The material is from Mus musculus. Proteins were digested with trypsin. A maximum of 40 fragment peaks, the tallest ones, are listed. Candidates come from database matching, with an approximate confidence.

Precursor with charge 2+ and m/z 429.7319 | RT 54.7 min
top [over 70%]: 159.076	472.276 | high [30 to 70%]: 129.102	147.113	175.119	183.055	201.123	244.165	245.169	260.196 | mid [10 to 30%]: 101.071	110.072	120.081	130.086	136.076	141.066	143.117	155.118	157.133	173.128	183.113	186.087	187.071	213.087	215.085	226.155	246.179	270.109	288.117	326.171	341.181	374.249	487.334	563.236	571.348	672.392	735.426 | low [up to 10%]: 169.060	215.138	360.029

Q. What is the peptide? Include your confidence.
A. DATVPDLK
Match probability: 0.99

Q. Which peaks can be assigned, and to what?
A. 147.113 y1 +K | 260.196 y2 +L | 472.276 y4 +PD | 571.348 y5 +V | 672.392 y6 +T | 187.071 b2 +DA | 288.117 b3 +T | 129.102 y1-H2O | 130.086 y1-NH3 | 169.060 b2-H2O | 270.109 b3-H2O | 159.076 a2 | 173.128 int(TV-CO) | 183.113 int(TV-H2O) | 201.123 int(TV) | 213.087 int(PD) | 326.171 int(PDL)

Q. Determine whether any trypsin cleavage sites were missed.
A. No missed sites.

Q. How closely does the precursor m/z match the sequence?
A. Since the calculated m/z is 429.7320, the error works out to -0.2 ppm.

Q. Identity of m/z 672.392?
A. Ion: y6. m/z: 672.392. Corresponds to the last 6 residues (TVPDLK), charge 1+.